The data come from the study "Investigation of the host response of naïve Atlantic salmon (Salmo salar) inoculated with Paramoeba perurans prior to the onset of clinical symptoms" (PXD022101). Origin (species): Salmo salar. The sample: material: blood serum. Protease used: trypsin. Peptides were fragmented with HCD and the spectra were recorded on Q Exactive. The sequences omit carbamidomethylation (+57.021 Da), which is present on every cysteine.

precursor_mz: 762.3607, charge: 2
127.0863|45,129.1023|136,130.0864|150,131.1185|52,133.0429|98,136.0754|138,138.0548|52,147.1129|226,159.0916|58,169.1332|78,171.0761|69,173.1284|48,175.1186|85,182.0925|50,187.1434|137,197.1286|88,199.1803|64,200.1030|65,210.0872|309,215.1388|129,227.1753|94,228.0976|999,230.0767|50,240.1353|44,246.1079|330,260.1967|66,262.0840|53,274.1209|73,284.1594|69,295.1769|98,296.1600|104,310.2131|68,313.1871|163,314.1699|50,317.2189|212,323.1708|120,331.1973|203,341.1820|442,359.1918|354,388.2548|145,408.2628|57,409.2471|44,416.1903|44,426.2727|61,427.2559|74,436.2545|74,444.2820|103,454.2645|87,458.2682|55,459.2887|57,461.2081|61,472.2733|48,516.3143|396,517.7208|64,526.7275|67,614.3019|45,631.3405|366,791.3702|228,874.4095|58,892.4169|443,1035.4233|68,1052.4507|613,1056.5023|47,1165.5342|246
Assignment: GSTLLCTCN[Deamidated]GAAGIK
P(correct): 99%
Theoretical neutral mass: 1522.7120 Da
Backbone bonds with an ion: 12 of 14
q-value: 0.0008
Measured neutral mass: 1522.707 Da
Stretches of unproven order: G1-T3
Interpreted peaks:
127.0863|45 "?",129.1023|136 "y1-18",130.0864|150 "y1-17",131.1185|52 "?",133.0429|98 "imm(C(cam))",136.0754|138 "?",138.0548|52 "?",147.1129|226 "y1",159.0916|58 "?",169.1332|78 "?",171.0761|69 "?",173.1284|48 "?",175.1186|85 "?",182.0925|50 "?",187.1434|137 "int. TL-28",197.1286|88 "int. TL-18",199.1803|64 "int. LL-28",200.1030|65 "int. GAA",210.0872|309 "?",215.1388|129 "int. TL",227.1753|94 "int. LL",228.0976|999 "b3-18",230.0767|50 "?",240.1353|44 "?",246.1079|330 "b3",260.1967|66 "y2",262.0840|53 "int. CT",274.1209|73 "int. LC",284.1594|69 "?",295.1769|98 "?",296.1600|104 "?",310.2131|68 "?",313.1871|163 "int. AAGI",314.1699|50 "?",317.2189|212 "y3",323.1708|120 "?",331.1973|203 "a4",341.1820|442 "b4-18",359.1918|354 "b4",388.2548|145 "y4",408.2628|57 "?",409.2471|44 "?",416.1903|44 "?",426.2727|61 "?",427.2559|74 "?",436.2545|74 "?",444.2820|103 "a5",454.2645|87 "b5-18",458.2682|55 "?",459.2887|57 "y5",461.2081|61 "?",472.2733|48 "b5",516.3143|396 "y6",517.7208|64 "y10-18^2",526.7275|67 "y10^2",614.3019|45 "b6-18",631.3405|366 "y7",791.3702|228 "y8",874.4095|58 "y9-18",892.4169|443 "y9",1035.4233|68 "y10-17",1052.4507|613 "y10",1056.5023|47 "?",1165.5342|246 "y11"